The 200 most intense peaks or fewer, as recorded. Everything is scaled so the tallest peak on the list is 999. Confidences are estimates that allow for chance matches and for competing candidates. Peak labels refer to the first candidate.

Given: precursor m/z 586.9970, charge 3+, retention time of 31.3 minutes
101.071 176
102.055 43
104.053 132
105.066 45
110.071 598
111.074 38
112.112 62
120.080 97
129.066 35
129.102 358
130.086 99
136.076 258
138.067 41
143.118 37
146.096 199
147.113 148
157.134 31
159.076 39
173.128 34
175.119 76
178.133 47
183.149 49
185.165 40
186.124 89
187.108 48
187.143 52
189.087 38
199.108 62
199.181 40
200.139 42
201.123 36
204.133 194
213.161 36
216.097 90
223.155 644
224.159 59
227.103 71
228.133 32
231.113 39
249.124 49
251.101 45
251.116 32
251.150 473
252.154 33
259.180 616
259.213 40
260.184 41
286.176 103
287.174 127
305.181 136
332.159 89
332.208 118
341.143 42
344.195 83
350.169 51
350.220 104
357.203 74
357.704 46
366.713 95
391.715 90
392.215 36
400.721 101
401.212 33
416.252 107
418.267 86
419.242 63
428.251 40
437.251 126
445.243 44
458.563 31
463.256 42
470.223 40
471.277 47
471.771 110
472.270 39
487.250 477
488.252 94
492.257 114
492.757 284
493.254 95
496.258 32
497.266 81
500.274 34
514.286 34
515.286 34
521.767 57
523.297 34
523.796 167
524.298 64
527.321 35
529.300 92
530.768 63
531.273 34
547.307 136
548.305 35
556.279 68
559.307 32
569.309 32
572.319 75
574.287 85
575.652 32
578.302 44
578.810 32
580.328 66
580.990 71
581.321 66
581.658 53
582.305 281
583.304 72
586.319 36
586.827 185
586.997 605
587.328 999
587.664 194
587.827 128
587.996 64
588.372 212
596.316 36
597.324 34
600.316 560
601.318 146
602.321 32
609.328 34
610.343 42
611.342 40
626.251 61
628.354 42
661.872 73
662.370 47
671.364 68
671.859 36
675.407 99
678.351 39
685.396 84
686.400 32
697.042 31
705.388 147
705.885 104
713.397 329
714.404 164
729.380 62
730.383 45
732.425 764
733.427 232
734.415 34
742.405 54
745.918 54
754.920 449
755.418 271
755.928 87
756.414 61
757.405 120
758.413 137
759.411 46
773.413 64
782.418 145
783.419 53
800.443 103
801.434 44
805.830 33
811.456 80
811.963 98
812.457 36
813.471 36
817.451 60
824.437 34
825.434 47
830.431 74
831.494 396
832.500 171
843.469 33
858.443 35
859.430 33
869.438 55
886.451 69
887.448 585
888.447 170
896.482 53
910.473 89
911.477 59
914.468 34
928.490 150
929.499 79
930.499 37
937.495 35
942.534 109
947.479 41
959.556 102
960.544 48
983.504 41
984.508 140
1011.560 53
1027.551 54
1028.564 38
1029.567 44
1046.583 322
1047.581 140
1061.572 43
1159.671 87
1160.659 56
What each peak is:
* 587.33 = p+++ M+1
* 732.43 = y7
* 223.16 = a2
* 587.00 = p+++
* 110.07 = H immonium
* 600.32 = b5
* 251.15 = b2
* 754.92 = y14++
* 831.49 = y8
* 129.10 = y1-H2O
* 713.40 = b6
* 1046.58 = y10
* 582.31 = b5-H2O
* 755.42 = y14++ M+1
* 136.08 = Y immonium
* 733.43 = y7 M+1
* 204.13 = y2
* 587.66 = p+++ M+2
* 101.07 = Q immonium
* 832.50 = y8 M+1
* 523.80 = y10++
* 714.40 = b6 M+1
* 928.49 = b8
* 147.11 = y1
* 705.39 = y13++
* 601.32 = b5 M+1
* 782.42 = b7-H2O
* 1047.58 = y10 M+1
* 305.18 = y3
* 547.31 = y5
* 287.17 = y3-H2O
* 437.25 = b4
* 332.21 = b3-H2O
* 471.77 = y9-NH3++
* 942.53 = y9-NH3
* 416.25 = y8++
* 350.22 = b3
* 705.89 = y13++ M+1
* 800.44 = b7
* 959.56 = y9
* 400.72 = b7++
* 130.09 = y1-NH3
* 675.41 = y6
* 811.96 = y15++ M+1
* 366.71 = y7++
* 529.30 = y5-H2O
* 391.72 = b7-H2O++
* 216.10 = internal SQ
* 186.12 = y2-H2O
* 910.47 = b8-H2O
* 332.16 = internal VSY-H2O
* 1159.67 = y11
* 418.27 = y4
* 811.46 = y15++
* 929.50 = b8 M+1
* 572.32 = a5
* 357.20 = b6++
* 661.87 = y12++
* 583.30 = b5-H2O M+1
* 580.99 = p-H2O+++
* 671.36 = b12++
* 581.32 = p-H2O+++ M+1
* 580.33 = y11++
* 588.00 = p+++ M+3
* 524.30 = y10++ M+1
* 419.24 = b4-H2O
* 224.16 = a2 M+1
* 911.48 = b8-H2O M+1
* 1027.55 = b9
* 745.92 = y14-H2O++
* 783.42 = b7-H2O M+1
* 581.66 = p-H2O+++ M+2
* 350.17 = internal VSY
* 187.11 = y2-NH3
* 471.28 = y9-H2O++
* 662.37 = y12++ M+1
* 357.70 = b6++ M+1
* 251.10 = internal SY
* 1029.57 = y10-NH3
* 102.06 = E immonium
* 463.26 = internal IVSY
* 200.14 = internal QV-CO
* 185.17 = internal IV-CO
* 428.25 = internal LSQV
* 472.27 = y9-NH3++ M+1
* 159.08 = internal TG
* 111.07 = H immonium M+1
* 930.50 = b8 M+2
* 213.16 = internal IV
* 392.22 = b7-H2O++ M+1
* 201.12 = y4-NH3++
* 813.47 = y8-H2O
* 515.29 = y10-NH3++
* 514.29 = b9++
* 252.15 = b2 M+1
* 602.32 = b5 M+2
* 228.13 = internal QV
Proposed peptide: HIVSYLSQVGKELTGK
Match probability: 99%
Elemental formula: C79H131N21O24
Calculated mass: 1757.9676 Da
Precursor error: +0.9 ppm
Share of listed intensity explained: 65%
Taxon: Akkermansia muciniphila
Precursor neutral mass: 1757.969 Da
Residues the ladder does not order: none

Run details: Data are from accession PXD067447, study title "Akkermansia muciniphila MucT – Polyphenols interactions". The sample derives from Akkermansia muciniphila ATCC BAA-835. Conditions of this sample: strain: MucT (ATCC BAA-835); material: cells; medium: basal medium; treatment: vehicle control; time: 21 h. The protease used was trypsin. Tandem mass spectra were obtained on Orbitrap Exploris 480 by means of HCD fragmentation.